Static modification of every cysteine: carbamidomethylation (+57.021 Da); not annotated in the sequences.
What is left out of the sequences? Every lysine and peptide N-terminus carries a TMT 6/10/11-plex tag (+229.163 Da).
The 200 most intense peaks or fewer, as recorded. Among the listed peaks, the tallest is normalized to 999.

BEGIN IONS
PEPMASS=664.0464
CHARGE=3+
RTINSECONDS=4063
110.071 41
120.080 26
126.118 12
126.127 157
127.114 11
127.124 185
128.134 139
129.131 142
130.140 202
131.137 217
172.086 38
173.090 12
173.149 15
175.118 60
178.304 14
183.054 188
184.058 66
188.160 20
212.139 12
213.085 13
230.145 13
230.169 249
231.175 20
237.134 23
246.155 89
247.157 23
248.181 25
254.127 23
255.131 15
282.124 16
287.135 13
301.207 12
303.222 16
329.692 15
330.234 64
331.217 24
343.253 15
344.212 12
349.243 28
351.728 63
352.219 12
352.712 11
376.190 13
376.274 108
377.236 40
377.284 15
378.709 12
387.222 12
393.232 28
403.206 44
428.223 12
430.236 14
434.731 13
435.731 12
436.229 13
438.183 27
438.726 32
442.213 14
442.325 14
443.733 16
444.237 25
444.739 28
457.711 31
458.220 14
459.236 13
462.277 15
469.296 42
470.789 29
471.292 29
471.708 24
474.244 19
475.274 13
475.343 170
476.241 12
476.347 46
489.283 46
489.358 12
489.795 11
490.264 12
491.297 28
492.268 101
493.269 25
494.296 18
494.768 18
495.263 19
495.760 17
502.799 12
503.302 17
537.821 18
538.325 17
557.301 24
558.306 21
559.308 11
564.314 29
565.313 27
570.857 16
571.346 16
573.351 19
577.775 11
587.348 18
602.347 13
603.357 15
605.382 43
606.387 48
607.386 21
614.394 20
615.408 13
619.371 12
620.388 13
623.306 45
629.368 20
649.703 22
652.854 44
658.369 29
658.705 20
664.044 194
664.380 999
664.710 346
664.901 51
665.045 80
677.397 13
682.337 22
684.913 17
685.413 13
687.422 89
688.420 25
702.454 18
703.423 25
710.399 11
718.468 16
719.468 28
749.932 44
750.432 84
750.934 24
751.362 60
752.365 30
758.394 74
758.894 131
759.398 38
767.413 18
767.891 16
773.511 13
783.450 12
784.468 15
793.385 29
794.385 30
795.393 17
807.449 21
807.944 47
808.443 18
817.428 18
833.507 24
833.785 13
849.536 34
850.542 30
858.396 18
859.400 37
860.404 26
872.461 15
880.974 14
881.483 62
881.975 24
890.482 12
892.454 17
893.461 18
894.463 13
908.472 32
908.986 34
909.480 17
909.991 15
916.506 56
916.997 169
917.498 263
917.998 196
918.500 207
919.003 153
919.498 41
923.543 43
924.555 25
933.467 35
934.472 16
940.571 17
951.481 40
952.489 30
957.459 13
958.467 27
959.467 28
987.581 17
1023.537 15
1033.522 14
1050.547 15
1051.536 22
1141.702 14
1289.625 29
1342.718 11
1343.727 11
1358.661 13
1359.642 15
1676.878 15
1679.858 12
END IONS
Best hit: FDMQVTVPRPDVK (99%)
Modified residues: only the fixed ones
Chemical formula: C84[13C]8H150N20[15N]2O24S
Explained intensity: 34%
Cleavages seen: 10 of 12
Peaks accounted for:
120.080,immonium F
126.118,reporter
126.127,reporter
127.124,reporter
128.134,reporter
129.131,reporter
130.140,reporter
131.137,reporter
230.169,cleaved tag
231.175,cleaved tag isotope
344.212,y4^2+
349.243,a1
376.274,y1
377.236,b1
462.277,y6-NH3^2+
470.789,y6^2+
471.292,y6^2+ isotope
475.343,y2
476.347,y2 isotope
492.268,b2
493.269,b2 isotope
570.857,y8^2+
573.351,y3-NH3
620.388,y9^2+
623.306,b3
658.369,precursor-NH3^3+
658.705,precursor-NH3^3+ isotope
664.044,precursor^3+
687.422,y4
688.420,y4 isotope
749.932,y11^2+
751.362,b4
752.365,b4 isotope
758.394,b11^2+
758.894,b11^2+ isotope
759.398,b11^2+ 2nd isotope
807.449,y12^2+
923.543,y6-NH3
933.467,b6-H2O
934.472,b6-H2O isotope
940.571,y6
951.481,b6
952.489,b6 isotope
1033.522,b7-NH3
1050.547,b7

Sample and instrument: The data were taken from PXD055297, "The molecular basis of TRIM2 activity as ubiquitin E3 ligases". Species in the dataset: Homo sapiens and Mus musculus. The study identifies ubiquitination substrates of the E3 ligase TRIM2 with ubiquitin-specific proximity labelling and TMT proteomics in transfected HEK293-T cells, maps TMEM106B ubiquitination sites and interactors, and profiles the full proteome of wild type versus TRIM2/TRIM3 double knockout mouse stem cell-derived neurons. Experimental condition: method: TMT isobaric labelling, high pH reversed-phase fractionation, nanoLC-MS/MS DDA; fraction: fraction 3. The digesting enzyme was trypsin. Precursors were fragmented using HCD.